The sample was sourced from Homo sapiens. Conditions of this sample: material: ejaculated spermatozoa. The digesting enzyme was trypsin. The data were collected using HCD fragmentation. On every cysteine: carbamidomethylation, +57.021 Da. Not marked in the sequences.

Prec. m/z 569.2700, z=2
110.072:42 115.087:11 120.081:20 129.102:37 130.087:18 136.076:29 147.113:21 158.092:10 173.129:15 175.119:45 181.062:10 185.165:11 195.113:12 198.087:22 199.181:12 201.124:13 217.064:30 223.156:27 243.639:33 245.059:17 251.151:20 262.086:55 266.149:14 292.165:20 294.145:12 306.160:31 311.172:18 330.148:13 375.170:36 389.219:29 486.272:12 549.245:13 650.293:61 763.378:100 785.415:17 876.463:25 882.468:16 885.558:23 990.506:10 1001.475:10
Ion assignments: 763.378 = y6, 650.293 = y5, 262.086 = b2, 175.119 = y1, 375.170 = b3, 306.160 = y2, 876.463 = y7, 198.087 = b2-64, 311.172 = b3-64, 245.059 = b2-17, 549.245 = y4, 990.506 = y8, 158.092 = y1-17
Best hit: M(ox)NILTNEMR (0.90)
Modified residues: oxidation on M1 | Chemical formula: C45H80N14O16S2 | Monoisotopic mass: 1136.5318 Da | Precursor error: -5.6 ppm | Intensity explained: 46% | Protein: Dynein axonemal heavy chain 17 (DNAH17, Q9UFH2) | Organism: Homo sapiens | Neutral mass: 1136.525 Da | Residues whose order the peaks leave open: N6-E7